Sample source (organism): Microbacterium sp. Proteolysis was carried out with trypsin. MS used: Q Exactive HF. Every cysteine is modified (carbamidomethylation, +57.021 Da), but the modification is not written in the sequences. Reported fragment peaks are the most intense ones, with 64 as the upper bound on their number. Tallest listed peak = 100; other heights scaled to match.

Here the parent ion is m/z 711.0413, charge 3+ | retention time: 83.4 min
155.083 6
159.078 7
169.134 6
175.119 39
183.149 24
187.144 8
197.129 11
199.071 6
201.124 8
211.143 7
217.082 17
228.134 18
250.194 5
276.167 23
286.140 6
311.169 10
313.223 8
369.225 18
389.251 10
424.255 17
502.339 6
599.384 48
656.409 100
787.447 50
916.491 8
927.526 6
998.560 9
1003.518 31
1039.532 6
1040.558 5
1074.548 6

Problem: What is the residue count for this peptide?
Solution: Its length is 22 residues.

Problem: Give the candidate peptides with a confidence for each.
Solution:
#1 IGGLTIGAGTDTASEMGPLITR [firm]

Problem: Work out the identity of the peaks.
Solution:
int(GP): 155.083
int(GT): 159.078
y1: 175.119
int(PL-CO): 183.149
int(TD-H2O): 199.071
int(PL): 211.143
int(TD): 217.082
b3: 228.134
y2: 276.167
y3: 389.251
b5-H2O: 424.255
y4: 502.339
y5: 599.384
y6: 656.409
y7: 787.447
y8: 916.491
y9: 1003.518
b12-H2O: 1039.532
y10: 1074.548

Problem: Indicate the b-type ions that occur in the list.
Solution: b3.

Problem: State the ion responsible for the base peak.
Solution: At m/z 656.409 the ion is y6, which denotes the last 6 residues (GPLITR), charge 1+.